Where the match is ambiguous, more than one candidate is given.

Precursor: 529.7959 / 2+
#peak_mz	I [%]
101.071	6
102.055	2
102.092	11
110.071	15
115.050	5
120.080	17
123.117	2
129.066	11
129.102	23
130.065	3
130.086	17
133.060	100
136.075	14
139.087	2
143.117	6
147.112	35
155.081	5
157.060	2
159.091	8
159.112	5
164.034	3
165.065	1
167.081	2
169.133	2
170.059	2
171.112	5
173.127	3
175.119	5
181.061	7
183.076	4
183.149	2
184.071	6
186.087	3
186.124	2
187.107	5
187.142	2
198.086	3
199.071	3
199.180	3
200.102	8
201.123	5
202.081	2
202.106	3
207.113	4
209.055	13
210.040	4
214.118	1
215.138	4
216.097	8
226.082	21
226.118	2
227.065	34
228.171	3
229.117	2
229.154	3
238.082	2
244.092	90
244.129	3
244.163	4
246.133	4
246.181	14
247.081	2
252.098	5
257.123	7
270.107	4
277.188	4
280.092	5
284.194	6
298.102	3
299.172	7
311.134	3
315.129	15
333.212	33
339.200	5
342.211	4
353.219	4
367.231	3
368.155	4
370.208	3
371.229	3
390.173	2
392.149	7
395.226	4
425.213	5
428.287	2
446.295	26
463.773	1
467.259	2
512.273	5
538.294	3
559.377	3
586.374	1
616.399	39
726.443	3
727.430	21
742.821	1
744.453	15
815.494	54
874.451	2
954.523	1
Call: DQAQGLLSVK
Confidence: firm
Calculated monoisotopic mass: 1057.5768 Da
Precursor error: +0.4 ppm
Bonds covered: 8 of 9
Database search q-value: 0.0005
Protein match: Proteasome regulatory particle lid subunit (DASC09_044240, A0AAV5QQV5)
Protein positions: 191-200
Measured neutral mass: 1057.577 Da
Identified fragments: 244.092 is b2, 815.494 is y8, 616.399 is y6, 147.112 is y1, 227.065 is b2-NH3, 333.212 is y3, 446.295 is y4, 129.102 is y1-H2O, 727.430 is y7-NH3, 226.082 is b2-H2O, 130.086 is y1-NH3, 744.453 is y7, 315.129 is b3, 246.181 is y2, 200.102 is int. QA, 216.097 is a2, 299.172 is int. QGL, 257.123 is int. AQG, 101.071 is imm(Q), 284.194 is int. GLL, 143.117 is int. GL-CO, 187.107 is int. SV, 201.123 is int. LS, 159.112 is int. SV-CO, 171.112 is int. GL, 228.171 is y2-H2O, 229.154 is y2-NH3, 371.229 is int. GLLS, 298.102 is b3-NH3, 559.377 is y5, 726.443 is y7-H2O, 370.208 is int. AQGL, 173.127 is int. LS-CO, 186.087 is int. QG, 428.287 is y4-H2O

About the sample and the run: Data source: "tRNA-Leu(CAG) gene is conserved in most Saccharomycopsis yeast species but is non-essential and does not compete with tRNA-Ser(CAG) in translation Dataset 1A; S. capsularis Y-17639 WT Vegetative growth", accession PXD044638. Organism of origin: Saccharomycopsis capsularis. Conditions of this sample: strain: NRRL Y-17639; genotype: wild type; material: cells; medium: YPD agar; time: vegetative growth, 3 days. Enzyme: trypsin. Spectra from Q Exactive. Processing: isotope clusters collapsed and converted to charge 1; other peaks left as measured.